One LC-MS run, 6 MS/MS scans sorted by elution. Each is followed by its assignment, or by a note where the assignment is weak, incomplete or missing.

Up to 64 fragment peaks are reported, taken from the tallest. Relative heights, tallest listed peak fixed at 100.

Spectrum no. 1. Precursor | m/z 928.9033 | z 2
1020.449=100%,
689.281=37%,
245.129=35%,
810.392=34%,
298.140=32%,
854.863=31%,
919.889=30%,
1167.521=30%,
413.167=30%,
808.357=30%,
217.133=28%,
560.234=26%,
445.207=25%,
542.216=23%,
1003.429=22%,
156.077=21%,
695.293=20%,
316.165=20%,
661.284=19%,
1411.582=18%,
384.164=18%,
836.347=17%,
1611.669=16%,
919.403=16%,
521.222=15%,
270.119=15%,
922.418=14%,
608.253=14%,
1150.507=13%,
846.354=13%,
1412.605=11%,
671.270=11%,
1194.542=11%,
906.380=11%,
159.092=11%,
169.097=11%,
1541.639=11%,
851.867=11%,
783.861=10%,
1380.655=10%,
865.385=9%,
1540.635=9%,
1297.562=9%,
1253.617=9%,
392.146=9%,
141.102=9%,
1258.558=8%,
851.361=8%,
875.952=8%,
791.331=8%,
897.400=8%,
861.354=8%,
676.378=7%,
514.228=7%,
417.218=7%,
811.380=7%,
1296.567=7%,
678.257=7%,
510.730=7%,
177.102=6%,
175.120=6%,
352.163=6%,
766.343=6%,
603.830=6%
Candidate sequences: not identified

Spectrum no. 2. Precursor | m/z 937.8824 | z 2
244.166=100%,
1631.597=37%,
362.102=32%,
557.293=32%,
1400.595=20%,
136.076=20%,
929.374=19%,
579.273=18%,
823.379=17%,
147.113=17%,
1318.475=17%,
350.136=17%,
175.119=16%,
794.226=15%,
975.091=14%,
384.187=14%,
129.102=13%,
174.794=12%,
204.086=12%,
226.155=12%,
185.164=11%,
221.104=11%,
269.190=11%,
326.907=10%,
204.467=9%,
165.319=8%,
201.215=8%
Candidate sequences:
1) DDMIFEDC[Carbamidomethyl]GNVPSEPK with a sodium ion in place of a proton (+21.982 Da) (unlocalised) - tentative, 40%
Peak annotations:
* 129.102 = y1-H2O
* 147.113 = y1
* 226.155 = y2-H2O
* 244.166 = y2
* 362.102 = b3
* 557.293 = y5
* 929.374 = p-NH3^2
* 1318.475 = b11
* 1631.597 = b14

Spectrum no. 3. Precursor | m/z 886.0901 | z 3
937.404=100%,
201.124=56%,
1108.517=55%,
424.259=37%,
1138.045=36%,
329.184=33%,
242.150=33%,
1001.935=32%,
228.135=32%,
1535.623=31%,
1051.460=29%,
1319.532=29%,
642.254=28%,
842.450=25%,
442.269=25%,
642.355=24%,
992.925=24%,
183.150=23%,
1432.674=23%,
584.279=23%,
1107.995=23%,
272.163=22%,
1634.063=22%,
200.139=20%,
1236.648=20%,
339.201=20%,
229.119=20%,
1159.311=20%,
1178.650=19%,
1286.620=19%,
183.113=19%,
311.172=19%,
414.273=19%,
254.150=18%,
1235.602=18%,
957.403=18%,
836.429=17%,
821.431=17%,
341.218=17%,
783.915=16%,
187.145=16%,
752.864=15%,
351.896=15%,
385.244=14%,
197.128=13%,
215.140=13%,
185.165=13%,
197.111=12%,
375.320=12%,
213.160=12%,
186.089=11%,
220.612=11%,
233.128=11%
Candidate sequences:
1) TVAGIIVEPIQSEGGD[Dehydrated]NHASDDFFR - speculative, 15%
2) TVAGIIVEPIQSEGGDNHASD[Dehydrated]DFFR - speculative, 15%
Peak annotations, assuming the first:
* 183.113 = b2-H2O
* 185.165 = IV-CO internal
* 201.124 = b2
* 213.160 = IV internal
* 228.135 = VAG internal
* 229.119 = VE internal
* 242.150 = IQ internal
* 254.150 = b3-H2O
* 272.163 = b3
* 311.172 = b4-H2O
* 329.184 = b4
* 339.201 = PIQ internal
* 341.218 = VAGI internal
* 414.273 = a5
* 424.259 = b5-H2O
* 442.269 = b5
* 584.279 = y4
* 937.404 = y17^2
* 992.925 = y18-H2O^2
* 1001.935 = y18^2
* 1051.460 = y19^2
* 1107.995 = y20^2
* 1319.532 = y12
* 1535.623 = y14

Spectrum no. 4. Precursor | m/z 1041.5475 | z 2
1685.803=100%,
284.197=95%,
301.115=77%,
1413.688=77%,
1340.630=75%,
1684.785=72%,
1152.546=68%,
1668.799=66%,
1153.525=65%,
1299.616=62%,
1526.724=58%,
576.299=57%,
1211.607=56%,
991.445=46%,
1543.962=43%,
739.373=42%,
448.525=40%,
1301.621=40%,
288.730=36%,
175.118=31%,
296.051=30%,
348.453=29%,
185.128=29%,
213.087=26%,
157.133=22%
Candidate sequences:
1) IAVIGQSLFGQEVYC[Carbamidomethyl]QLR selected as M+1 - tentative, 50%
2) IAVIGQ[Deamidated]SLFGQEVYC[Carbamidomethyl]QLR - speculative, 30%
Peak annotations, assuming the first:
* 157.133 = a2
* 175.118 = y1
* 185.128 = b2
* 284.197 = b3
* 1152.546 = y9
* 1299.616 = y10

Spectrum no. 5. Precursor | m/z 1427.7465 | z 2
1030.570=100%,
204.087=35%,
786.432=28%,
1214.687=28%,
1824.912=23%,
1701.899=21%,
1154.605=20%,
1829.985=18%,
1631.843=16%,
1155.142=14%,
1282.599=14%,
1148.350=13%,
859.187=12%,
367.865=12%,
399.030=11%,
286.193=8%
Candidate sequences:
1) GGGGFGGGPGPGGLQSGQ[Deamidated]TIALPAQGLIEFR - tentative, 40%
2) GGGGFGGGPGPGGLQSGQTIALPAQGLIEFR selected as M+1 - speculative, 10%
3) GGGGFGGGPGPGGLQ[Deamidated]SGQTIALPAQGLIEFR - speculative, 5%
Peak annotations, assuming the first:
* 1030.570 = y9
* 1154.605 = y23^2
* 1214.687 = y11
* 1701.899 = y16
* 1824.912 = b22
* 1829.985 = y17

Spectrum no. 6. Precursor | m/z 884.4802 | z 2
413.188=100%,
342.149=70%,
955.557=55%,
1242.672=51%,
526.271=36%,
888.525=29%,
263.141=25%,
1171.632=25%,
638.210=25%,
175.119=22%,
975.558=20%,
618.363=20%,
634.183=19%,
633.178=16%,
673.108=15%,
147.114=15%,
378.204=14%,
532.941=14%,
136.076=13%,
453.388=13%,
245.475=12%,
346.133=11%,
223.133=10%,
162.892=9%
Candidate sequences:
1) C[Pyro-carbamidomethyl]VVALATDPNILNLSGK - tentative, 40%
Peak annotations:
* 147.114 = y1
* 342.149 = b3
* 413.188 = b4
* 526.271 = b5
* 955.557 = y9
* 1171.632 = y11
* 1242.672 = y12

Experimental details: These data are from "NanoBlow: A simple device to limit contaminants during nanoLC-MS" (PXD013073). Organism of origin: Mus musculus. Recorded for this sample: material: brain tryptic digest; dose: 100 ng peptide injected. Digestion enzyme: trypsin. Spectra were recorded on Q Exactive using HCD fragmentation.